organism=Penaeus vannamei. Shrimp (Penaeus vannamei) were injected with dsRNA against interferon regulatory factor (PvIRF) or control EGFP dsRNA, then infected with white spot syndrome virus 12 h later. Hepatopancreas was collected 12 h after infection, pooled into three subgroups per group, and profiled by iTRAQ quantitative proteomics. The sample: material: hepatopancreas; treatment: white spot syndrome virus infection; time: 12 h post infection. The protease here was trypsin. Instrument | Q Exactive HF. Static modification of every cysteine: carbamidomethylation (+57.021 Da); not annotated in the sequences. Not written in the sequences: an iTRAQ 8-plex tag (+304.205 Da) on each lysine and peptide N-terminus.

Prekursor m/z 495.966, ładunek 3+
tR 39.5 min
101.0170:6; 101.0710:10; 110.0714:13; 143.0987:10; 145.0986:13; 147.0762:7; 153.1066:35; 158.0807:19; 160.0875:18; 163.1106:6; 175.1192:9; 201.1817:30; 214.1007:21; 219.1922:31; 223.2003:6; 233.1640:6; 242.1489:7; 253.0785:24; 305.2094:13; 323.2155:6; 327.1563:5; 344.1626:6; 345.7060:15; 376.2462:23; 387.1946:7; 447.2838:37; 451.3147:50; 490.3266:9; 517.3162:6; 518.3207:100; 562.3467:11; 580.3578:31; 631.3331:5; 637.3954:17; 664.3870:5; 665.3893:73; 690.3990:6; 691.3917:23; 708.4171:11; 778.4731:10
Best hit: AAAFLQEK
Probability: 99%
Competing matches: none in contention
Theoretical neutral mass: 1484.8812 Da | Share of listed intensity explained: 60% | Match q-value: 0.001 | From protein: Sodium/glucose cotransporter 4 (C7M84_022026, A0A423UBD4) | Location: 637-644 | Species: Penaeus vannamei | Precursor neutral mass: 1484.876 Da
Ion assignments: 451.3147 (y1), 580.3578 (y2), 708.4171 (y3), 376.2462 (b1), 447.2838 (b2), 518.3207 (b3), 665.3893 (b4), 778.4731 (b5), 562.3467 (y2-H2O), 690.3990 (y3-H2O), 691.3917 (y3-NH3), 345.7060 (y3-H2O++), 490.3266 (a3), 637.3954 (a4), 242.1489 (int LQ), 101.0710 (imm Q), 305.2094 (tag ion)